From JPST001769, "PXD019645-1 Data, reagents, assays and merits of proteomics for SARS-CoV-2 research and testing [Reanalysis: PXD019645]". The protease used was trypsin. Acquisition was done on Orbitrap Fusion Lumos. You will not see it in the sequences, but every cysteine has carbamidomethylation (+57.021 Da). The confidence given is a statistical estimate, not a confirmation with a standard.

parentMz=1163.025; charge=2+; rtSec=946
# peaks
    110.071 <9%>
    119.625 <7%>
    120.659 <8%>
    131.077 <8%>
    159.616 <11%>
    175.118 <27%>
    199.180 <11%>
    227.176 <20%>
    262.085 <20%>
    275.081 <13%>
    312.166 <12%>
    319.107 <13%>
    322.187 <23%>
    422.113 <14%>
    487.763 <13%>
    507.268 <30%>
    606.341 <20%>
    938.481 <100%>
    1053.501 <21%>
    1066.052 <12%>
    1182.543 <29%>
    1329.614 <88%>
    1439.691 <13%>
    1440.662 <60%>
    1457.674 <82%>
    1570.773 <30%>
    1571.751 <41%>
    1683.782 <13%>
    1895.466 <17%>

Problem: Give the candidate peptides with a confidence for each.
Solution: YGM[Oxidation]NCLIQFEDFANVNAFR (0.99)

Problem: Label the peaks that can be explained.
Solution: {"175.12": "y1", "322.19": "y2", "507.27": "y4", "606.34": "y5", "938.48": "y8", "1053.50": "y9", "1182.54": "y10", "1329.61": "y11", "1457.67": "y12", "1570.77": "y13", "1439.69": "y12-H2O", "1440.66": "y12-NH3", "199.18": "LI-CO internal", "227.18": "LI internal", "262.09": "M[Oxidation]N internal", "275.08": "NC internal", "319.11": "GM[Oxidation]N internal", "422.11": "M[Oxidation]NC internal"}

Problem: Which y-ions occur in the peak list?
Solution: y1, y2, y4, y5, y8, y9, y10, y11, y12 and y13.

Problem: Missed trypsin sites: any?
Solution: None.